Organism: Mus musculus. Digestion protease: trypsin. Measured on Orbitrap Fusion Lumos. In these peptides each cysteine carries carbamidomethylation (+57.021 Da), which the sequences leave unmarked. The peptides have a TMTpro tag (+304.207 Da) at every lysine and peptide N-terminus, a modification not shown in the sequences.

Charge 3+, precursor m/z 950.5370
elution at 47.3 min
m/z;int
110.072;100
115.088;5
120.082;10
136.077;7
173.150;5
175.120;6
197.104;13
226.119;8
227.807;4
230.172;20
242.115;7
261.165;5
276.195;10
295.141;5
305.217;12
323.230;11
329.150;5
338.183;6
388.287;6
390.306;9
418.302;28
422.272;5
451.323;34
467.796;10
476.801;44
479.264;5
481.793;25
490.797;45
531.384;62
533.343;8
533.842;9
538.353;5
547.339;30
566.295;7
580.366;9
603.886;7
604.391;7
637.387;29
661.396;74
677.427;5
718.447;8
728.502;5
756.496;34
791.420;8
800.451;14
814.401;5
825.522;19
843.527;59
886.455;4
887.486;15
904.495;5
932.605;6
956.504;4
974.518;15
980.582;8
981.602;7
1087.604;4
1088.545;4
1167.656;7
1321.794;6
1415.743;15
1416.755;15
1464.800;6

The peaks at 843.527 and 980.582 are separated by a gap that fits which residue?
Delta = 137.055; match: histidine (H) (residue mass 137.059).

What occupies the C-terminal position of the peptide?
Lysine (K)

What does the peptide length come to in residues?
The peptide has 21 residues.

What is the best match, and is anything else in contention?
{"ILPQSHLIDLPGSSLSSYGEK": "99%"}

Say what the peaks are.
110.072 imm(H), 136.077 imm(Y), 226.119 int(PQ), 242.115 int(PGS), 305.217 tag ion, 329.150 int(PGSS), 338.183 int(SHL), 390.306 a1, 418.302 b1, 451.323 y1, 479.264 int(HLID), 481.793 b6-H2O(2+), 490.797 b6(2+), 531.384 b2, 547.339 b7(2+), 580.366 y2, 603.886 b8(2+), 604.391 b8(2+) M+1, 637.387 y3, 661.396 b9(2+), 728.502 a4, 756.496 b4, 800.451 y4, 825.522 b5-H2O, 843.527 b5, 887.486 y5, 956.504 y6-H2O, 974.518 y6, 980.582 b6, 1087.604 y7, 1321.794 b9, 1415.743 y11, 1416.755 y11 M+1

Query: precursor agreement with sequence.
Computed m/z 950.5350, giving +2.1 ppm error.